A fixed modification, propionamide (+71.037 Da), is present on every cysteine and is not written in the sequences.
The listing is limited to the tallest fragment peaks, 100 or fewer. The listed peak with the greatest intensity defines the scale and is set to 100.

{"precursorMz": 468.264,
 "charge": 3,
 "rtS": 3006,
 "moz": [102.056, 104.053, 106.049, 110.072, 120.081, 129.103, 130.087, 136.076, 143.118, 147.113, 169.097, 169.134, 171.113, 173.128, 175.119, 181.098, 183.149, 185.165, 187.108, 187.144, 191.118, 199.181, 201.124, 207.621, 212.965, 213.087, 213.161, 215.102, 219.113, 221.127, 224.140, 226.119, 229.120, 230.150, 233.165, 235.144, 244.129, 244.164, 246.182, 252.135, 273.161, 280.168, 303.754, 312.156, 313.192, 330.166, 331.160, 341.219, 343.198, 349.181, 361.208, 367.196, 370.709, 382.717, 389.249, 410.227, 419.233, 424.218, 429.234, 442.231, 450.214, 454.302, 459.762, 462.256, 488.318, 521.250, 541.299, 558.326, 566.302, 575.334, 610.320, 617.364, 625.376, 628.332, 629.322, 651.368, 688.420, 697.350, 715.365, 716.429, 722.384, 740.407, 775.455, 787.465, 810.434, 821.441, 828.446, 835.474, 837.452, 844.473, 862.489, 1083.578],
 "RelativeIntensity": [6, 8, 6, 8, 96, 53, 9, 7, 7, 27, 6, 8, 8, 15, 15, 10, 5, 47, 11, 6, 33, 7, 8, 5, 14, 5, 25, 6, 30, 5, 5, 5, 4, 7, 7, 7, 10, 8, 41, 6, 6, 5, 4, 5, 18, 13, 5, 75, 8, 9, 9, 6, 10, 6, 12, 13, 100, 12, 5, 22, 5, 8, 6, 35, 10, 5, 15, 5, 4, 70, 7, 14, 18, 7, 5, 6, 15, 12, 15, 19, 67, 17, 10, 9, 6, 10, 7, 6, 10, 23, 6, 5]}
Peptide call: KDPTVSSLLTDVK (99%)
Chemical formula: C61H107N15O22; Share of listed intensity explained: 33%; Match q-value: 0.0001; Protein match: Glutathione-dependent dehydroascorbate reductase (LOC785216, E1BJ08); Species: Bos taurus; Stretches of unproven order: K1-D2, P3-T4
Interpreted peaks:
575.33	y5
129.10	y1-H2O
246.18	y2
462.26	y4
147.11	y1
844.47	y8-H2O
442.23	b4
541.30	b5
715.37	b7
688.42	y6
330.17	int. LTD
424.22	b4-H2O
697.35	b7-H2O
244.13	b2
775.46	y7
130.09	y1-NH3
361.21	y3
349.18	b7-H2O++
343.20	y3-H2O
828.45	b8
628.33	b6
610.32	b6-H2O
810.43	b8-H2O
862.49	y8
312.16	int. LTD-H2O
226.12	b2-H2O
429.23	int. LTDV

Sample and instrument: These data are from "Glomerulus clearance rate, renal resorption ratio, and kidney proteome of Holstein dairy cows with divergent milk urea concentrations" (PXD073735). Material from Bos taurus was analysed. Protease for the digest: trypsin. The instrument in this experiment was Q Exactive HF.